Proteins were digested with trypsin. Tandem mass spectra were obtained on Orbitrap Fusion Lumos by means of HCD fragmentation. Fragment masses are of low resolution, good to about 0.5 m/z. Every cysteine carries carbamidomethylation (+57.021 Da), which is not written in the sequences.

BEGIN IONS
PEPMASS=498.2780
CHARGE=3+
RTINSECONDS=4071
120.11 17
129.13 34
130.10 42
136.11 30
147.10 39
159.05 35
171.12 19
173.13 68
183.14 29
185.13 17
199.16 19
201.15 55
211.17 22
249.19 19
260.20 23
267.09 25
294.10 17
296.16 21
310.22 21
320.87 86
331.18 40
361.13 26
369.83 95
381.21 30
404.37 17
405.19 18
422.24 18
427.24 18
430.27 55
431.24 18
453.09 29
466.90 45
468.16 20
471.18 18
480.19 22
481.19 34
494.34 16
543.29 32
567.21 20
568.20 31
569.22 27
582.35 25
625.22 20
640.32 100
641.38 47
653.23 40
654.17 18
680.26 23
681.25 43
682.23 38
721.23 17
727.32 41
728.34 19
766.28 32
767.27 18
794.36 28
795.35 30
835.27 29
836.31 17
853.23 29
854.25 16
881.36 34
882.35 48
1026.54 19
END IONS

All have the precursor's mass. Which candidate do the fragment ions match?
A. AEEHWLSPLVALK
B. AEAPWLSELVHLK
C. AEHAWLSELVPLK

Option A.

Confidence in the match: 99%
Peaks accounted for: y1-H2O = 129.13, y1 = 147.10, W immonium = 159.05, a2 = 173.13, b2 = 201.15, y2 = 260.20, y6++ = 320.87, y3 = 331.18, b7++ = 427.24, y4 = 430.27, y4 isotope = 431.24, y5 = 543.29, y10++ = 582.35, a5 = 625.22, y6 = 640.32, y6 isotope = 641.38, b5 = 653.23, b5 isotope = 654.17, y7 = 727.32, y7 isotope = 728.34, b6 = 766.28, b6 isotope = 767.27, b7-H2O = 835.27, b7-H2O isotope = 836.31, b7 = 853.23, b7 isotope = 854.25, y9 = 1026.54